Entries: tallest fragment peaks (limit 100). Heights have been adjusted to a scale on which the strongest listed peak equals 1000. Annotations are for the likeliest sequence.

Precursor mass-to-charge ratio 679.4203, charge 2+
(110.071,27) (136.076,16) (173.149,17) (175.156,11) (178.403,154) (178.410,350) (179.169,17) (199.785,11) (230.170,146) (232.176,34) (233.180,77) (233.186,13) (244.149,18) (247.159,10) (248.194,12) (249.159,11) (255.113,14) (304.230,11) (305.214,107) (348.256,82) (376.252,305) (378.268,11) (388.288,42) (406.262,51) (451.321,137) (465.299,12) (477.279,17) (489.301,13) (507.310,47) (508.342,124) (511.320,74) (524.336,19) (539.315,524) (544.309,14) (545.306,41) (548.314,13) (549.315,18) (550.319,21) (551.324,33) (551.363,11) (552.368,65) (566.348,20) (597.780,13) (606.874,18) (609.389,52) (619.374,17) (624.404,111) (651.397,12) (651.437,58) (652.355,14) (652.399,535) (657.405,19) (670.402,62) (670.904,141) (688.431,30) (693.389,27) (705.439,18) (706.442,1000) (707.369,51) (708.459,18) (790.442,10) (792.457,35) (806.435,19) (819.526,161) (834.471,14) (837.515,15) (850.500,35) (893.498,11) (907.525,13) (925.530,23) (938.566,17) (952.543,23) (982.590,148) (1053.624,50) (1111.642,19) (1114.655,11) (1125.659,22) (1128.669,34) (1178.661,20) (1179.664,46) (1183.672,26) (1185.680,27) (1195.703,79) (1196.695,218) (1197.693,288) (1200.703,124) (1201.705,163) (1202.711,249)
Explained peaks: y_1 = 451.321, y_2 = 508.342, y_3 = 609.389, y_4 = 706.442, y_5 = 819.526, y_6 = 982.590, b_1 = 376.252, b_2 = 539.315, b_3 = 652.399, b_5 = 850.500, b_6 = 907.525, y_4-18 = 688.431, a_1 = 348.256, a_2 = 511.320, a_3 = 624.404, precursor-17^2 = 670.904, imm. Y = 136.076, tag ion = 305.214
Possible sequences:
1. (tmtpro)-AYLPTGK(tmtpro) - 99%
Modified residues: a TMTpro tag on the N-terminus and a TMTpro tag on K7
Molecular formula: C51[13C]14H106N10[15N]4O16
Calculated mass: 1356.8262 Da
Intensity explained: 53%
Measured neutral mass: 1356.826 Da
Order not fixed by the main ion series: none

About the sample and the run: Sample species: Homo sapiens. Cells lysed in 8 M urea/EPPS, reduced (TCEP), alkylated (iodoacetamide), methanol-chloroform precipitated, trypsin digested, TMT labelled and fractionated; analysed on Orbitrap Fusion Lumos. Proteins were cut into peptides with trypsin. Measured on Orbitrap Fusion Lumos (HCD).